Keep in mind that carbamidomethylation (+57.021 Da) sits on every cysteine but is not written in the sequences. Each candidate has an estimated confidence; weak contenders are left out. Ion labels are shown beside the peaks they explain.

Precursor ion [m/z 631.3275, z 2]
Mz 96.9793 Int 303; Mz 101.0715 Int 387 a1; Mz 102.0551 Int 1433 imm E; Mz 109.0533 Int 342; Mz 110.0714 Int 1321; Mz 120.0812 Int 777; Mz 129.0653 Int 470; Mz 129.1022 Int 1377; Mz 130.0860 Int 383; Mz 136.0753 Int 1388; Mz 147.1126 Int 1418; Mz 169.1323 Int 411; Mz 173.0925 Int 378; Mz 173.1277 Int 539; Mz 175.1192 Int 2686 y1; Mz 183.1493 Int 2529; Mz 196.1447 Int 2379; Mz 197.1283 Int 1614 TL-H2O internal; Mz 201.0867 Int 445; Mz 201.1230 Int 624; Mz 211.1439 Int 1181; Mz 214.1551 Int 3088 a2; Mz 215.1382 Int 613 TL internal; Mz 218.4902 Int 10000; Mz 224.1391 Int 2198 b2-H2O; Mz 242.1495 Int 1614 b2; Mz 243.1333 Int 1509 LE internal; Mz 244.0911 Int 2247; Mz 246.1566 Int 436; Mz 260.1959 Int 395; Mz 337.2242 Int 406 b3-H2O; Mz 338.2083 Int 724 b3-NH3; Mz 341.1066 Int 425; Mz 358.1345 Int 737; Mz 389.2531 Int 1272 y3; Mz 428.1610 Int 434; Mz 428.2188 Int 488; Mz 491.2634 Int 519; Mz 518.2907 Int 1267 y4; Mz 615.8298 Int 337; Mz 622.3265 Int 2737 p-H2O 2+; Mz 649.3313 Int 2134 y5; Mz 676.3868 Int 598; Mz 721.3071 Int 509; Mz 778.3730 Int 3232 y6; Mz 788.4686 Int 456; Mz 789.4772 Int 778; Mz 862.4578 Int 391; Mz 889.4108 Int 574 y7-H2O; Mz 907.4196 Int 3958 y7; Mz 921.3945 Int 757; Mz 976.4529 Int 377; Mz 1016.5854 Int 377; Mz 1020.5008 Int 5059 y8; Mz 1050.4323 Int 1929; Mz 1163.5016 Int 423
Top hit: QLLEEMETLR
ID confidence: very high
Formula: C53H92N14O19S | Precursor mass error: +1.6 ppm | Matched intensity: 48% | Bonds covered: 7 of 9 | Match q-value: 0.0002 | From protein: RH45712p (dokb, Q9VU75) | Protein's organism: Drosophila melanogaster | Observed mass: 1260.640 Da | Stretches of unproven order: Q1-L2, T8-L9

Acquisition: The sample was taken from Drosophila melanogaster. Experimental condition: material: flight muscle. Protease for the digest: trypsin. Precursors were fragmented using HCD; instrument: Q Exactive HF.